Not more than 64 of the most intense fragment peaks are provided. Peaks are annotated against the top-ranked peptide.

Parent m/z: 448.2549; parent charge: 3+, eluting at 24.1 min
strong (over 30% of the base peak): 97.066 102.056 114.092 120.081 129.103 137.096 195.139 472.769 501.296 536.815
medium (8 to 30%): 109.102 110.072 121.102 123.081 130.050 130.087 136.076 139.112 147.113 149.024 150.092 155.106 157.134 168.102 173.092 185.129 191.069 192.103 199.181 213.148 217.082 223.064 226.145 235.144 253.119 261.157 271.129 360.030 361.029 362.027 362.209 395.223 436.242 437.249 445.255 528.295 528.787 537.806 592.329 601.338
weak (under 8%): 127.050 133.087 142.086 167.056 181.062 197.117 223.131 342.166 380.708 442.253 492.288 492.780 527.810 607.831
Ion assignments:
- 147.11: y1 +K
- 261.16: y3 +GG
- 501.30: y9++
- 536.82: y10++ +A
- 601.34: y11++ +E
- 142.09: b1 +(fo)-I
- 271.13: b2 +E
- 342.17: b3 +A
- 129.10: y1-H2O
- 130.09: y1-NH3
- 436.24: y8-NH3++
- 492.29: y9-H2O++
- 492.78: y9-NH3++
- 527.81: y10-H2O++
- 592.33: y11-H2O++
- 253.12: b2-H2O
- 114.09: a1
- 442.25: p-H2O+++
- 102.06: Imm-E
Match: (fo)-IEALLSRRDGGK
ID confidence: 40%
Observed mass: 1341.743 Da

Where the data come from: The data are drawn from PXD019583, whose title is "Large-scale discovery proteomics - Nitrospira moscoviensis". Species of origin: Nitrospira moscoviensis. Sample conditions: strain: M-1; genome: NZ_CP011801.1; material: cells; medium: NOB mineral salts medium with nitrite; setting: membrane bioreactor, steady state; extract: membrane protein fraction (DDM solubilised). Enzyme: trypsin. The data come from Q Exactive.